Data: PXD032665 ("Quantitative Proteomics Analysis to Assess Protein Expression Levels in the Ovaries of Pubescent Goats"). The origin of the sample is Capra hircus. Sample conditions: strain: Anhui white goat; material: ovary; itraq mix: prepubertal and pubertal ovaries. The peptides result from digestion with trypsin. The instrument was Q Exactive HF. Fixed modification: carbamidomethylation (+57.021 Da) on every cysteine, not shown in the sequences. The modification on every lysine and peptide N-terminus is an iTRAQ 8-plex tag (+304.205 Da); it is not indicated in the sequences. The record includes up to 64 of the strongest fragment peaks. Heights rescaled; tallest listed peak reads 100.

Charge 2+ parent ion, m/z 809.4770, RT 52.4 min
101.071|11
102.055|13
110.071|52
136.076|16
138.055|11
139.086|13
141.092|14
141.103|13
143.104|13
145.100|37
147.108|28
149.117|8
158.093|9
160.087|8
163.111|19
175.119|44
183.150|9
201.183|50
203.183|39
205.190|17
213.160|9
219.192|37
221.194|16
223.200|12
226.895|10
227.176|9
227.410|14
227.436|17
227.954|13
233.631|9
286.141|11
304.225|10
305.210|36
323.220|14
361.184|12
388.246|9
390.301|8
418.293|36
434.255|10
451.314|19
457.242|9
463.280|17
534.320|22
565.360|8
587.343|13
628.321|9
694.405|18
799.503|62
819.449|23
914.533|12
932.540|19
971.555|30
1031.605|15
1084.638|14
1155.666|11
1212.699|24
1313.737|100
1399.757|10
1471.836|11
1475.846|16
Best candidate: TGAIGDLVIIGER 0.99
Mods: only the fixed ones | Chemical formula: C64[13C]7H124N19[15N]O22 | Share of listed intensity explained: 29% | Bonds covered: 10 of 12
Matched peaks: 175.119 = y1 | 361.184 = y3 | 799.503 = y7 | 914.533 = y8 | 971.555 = y9 | 1084.638 = y10 | 1155.666 = y11 | 1212.699 = y12 | 463.280 = b2 | 534.320 = b3 | 819.449 = b6 | 932.540 = b7 | 1031.605 = b8 | 158.093 = y1-NH3 | 457.242 = y4-NH3 | 286.141 = IGD internal | 102.055 = imm. E